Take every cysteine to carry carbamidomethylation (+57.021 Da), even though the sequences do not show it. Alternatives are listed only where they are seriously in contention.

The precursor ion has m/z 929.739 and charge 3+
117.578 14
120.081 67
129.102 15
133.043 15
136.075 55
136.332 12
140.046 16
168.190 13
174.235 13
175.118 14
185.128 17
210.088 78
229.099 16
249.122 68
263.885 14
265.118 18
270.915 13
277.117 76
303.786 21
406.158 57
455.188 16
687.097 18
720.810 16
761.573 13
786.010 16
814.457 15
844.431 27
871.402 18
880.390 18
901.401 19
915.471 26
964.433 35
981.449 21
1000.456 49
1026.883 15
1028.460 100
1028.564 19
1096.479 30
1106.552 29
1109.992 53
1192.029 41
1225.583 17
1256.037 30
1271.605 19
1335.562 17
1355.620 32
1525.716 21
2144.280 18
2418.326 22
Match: FEEYYGAGESEGIMKDEESLNSFR
Reliability: probable, 90%
PTMs: none
Backbone bonds with an ion: 11 of 23
Source protein: Reticulocalbin-3 (LOC116295890, A0A6P8HTJ0)
Location: 213-236
Precursor neutral mass: 2786.195 Da
Residues the ladder does not order: F1-E2, G6-A7, G8-E9, S10-E11, G12-I13, M14-K15, E17-F23
What each peak is:
F immonium	120.081
Y immonium	136.075
y1	175.118
a2	249.122
b2	277.117
b3	406.158
int. YYGA	455.188
y15^2	871.402
y17^2	964.433
y8	981.449
y19^2	1028.460
y9	1096.479
y20^2	1109.992
y22^2	1256.037
y11	1355.620
y13	1525.716

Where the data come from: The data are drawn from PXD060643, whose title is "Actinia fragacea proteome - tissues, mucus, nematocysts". Sample: Actinia fragacea. The digesting enzyme was trypsin. The spectra come from Q Exactive HF, and fragmentation was by HCD.